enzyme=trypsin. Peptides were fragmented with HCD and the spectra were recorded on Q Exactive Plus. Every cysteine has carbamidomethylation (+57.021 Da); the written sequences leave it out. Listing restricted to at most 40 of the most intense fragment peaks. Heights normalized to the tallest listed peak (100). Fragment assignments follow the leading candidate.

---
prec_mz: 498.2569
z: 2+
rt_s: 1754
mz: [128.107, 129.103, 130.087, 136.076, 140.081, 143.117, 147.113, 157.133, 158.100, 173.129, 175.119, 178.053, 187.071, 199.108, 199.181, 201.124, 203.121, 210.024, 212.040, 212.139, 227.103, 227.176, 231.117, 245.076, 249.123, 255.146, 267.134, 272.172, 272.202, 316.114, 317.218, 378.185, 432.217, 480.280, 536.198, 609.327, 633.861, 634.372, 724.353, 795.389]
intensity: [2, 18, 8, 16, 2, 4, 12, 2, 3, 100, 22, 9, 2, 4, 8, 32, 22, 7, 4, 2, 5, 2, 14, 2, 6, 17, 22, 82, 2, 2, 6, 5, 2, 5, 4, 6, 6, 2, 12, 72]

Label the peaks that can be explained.
147.113 → y(1) +K
317.218 → y(3) +GI
480.280 → y(4) +Y
609.327 → y(5) +E
724.353 → y(6) +D
795.389 → y(7) +A
201.124 → b(2) +SL
129.103 → y(1)-H2O
130.087 → y(1)-NH3
173.129 → a(2)
187.071 → internal-AD
245.076 → internal-DE
316.114 → internal-ADE
136.076 → immonium Y

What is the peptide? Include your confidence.
#1 SLADEYGIK (99%)

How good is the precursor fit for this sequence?
Referenced to the computed m/z of 498.2558, the error is +2.1 ppm.